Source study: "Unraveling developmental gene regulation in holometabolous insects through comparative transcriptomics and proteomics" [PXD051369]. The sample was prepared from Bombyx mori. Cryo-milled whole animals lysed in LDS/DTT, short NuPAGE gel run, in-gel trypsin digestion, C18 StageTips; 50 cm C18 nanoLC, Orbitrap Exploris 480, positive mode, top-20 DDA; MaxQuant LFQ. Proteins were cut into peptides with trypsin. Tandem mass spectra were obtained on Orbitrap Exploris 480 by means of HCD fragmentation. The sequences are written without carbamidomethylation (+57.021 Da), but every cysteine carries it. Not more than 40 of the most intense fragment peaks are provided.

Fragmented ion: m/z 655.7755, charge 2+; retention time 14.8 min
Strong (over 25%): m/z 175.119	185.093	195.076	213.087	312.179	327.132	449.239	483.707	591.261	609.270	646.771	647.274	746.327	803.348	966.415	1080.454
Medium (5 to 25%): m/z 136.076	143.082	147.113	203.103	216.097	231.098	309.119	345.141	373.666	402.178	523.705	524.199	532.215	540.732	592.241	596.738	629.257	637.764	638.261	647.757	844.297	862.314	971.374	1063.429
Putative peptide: (ac)-STNYGHCHHR
ID confidence: fairly high, 90%
Runners-up: none
Modifications: acetylation on the N-terminus; Chemical formula: C53H75N21O17S; Calculated mass: 1309.5371 Da; Mass error: -0.5 ppm; Matched intensity: 82%; Bonds covered: 9 of 9; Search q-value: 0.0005; Precursor neutral mass: 1309.536 Da; Order taken from the database: none
Matched peaks:
mz,ion
175.119,y1 +R
312.179,y2 +H
449.239,y3 +H
609.270,y4 +C
746.327,y5 +H
373.666,y5++
803.348,y6 +G
402.178,y6++
966.415,y7 +Y
483.707,y7++
1080.454,y8 +N
540.732,y8++
591.261,y9++ +T
231.098,b2 +(ac)-ST
345.141,b3 +N
862.314,b7
592.241,y4-NH3
1063.429,y8-NH3
532.215,y8-NH3++
213.087,b2-H2O
327.132,b3-H2O
844.297,b7-H2O
203.103,a2
646.771,precursor-H2O++
216.097,int TN
136.076,Y immonium
647.274,precursor-H2O++ M+1